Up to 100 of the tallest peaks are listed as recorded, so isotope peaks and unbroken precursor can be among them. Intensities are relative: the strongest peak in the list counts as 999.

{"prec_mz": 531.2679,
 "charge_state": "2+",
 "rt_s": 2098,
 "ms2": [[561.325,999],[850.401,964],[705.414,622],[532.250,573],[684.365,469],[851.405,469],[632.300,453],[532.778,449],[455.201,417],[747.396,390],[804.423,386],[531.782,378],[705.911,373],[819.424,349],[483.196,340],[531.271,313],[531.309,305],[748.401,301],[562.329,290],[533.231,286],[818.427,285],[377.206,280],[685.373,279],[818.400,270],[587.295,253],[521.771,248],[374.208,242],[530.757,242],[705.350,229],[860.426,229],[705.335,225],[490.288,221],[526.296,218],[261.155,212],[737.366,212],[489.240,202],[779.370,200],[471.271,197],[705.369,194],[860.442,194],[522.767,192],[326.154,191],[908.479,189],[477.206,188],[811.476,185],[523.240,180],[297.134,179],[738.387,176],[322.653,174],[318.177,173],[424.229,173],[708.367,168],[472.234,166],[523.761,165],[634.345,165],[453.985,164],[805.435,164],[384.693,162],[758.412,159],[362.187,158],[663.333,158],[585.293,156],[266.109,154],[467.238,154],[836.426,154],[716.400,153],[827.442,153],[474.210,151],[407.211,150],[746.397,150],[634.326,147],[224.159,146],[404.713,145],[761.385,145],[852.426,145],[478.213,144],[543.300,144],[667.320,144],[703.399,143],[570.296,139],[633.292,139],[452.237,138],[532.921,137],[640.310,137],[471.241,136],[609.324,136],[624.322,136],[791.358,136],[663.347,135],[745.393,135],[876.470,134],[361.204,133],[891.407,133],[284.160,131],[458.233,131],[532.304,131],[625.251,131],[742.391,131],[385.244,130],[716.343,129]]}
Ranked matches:
* EGAGWALTEK: near certain
Mass error: +2.2 ppm
Share of listed intensity explained: 18%
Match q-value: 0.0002
Explained peaks: 374.21 -> y6^2; 377.21 -> y3; 458.23 -> y9-NH3^2; 483.20 -> b5-H2O; 490.29 -> y4; 531.27 -> prec^2; 561.33 -> y5; 562.33 -> y5 M+1; 667.32 -> b7-H2O; 747.40 -> y6; 748.40 -> y6 M+1; 804.42 -> y7

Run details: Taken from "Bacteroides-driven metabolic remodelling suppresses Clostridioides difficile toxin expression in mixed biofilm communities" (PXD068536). The sample derives from Phocaeicola dorei CL02T00C15. Conditions of this sample: strain: CL02T00C15; medium: SAB+ broth. Protein cleavage by trypsin. Analysis was carried out on timsTOF Pro.